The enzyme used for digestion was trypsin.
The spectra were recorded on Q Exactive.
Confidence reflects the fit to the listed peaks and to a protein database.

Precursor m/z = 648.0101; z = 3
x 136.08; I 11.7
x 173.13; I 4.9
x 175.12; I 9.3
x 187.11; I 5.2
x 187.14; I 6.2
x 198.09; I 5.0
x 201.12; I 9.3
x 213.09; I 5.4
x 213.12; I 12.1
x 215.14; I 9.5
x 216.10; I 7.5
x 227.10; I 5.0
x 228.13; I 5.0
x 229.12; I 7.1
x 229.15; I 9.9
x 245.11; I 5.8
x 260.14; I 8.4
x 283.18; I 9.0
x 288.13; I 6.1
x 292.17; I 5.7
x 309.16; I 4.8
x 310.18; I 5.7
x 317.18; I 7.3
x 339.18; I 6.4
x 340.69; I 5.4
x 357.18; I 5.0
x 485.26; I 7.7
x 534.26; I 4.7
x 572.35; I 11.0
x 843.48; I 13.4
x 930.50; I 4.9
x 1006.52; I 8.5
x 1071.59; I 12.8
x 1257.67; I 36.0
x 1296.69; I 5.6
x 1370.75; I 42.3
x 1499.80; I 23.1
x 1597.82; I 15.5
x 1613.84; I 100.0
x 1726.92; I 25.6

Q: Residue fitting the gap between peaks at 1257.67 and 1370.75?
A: The two peaks differ by 113.08; this matches leucine or isoleucine (L/I), residue mass 113.08.

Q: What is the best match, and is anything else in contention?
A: GGTLNELWLDRDLGIGGR
ID confidence: 99%

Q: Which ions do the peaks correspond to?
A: {"1613.84": "y(14)", "1370.75": "y(12)", "1257.67": "y(11)", "1726.92": "y(15)", "1499.80": "y(13)", "843.48": "y(8)", "1071.59": "y(10)", "572.35": "y(6)", "215.14": "int(TL)", "175.12": "y(1)", "201.12": "int(LD-CO)", "216.10": "b(3)", "229.12": "int(LD)", "187.14": "int(TL-CO)", "357.18": "int(LNE)", "228.13": "int(LN)", "198.09": "b(3)-H2O"}

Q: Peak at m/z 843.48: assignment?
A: Identity of m/z 843.48: y(8) - the last 8 residues (RDLGIGGR), charge 1+.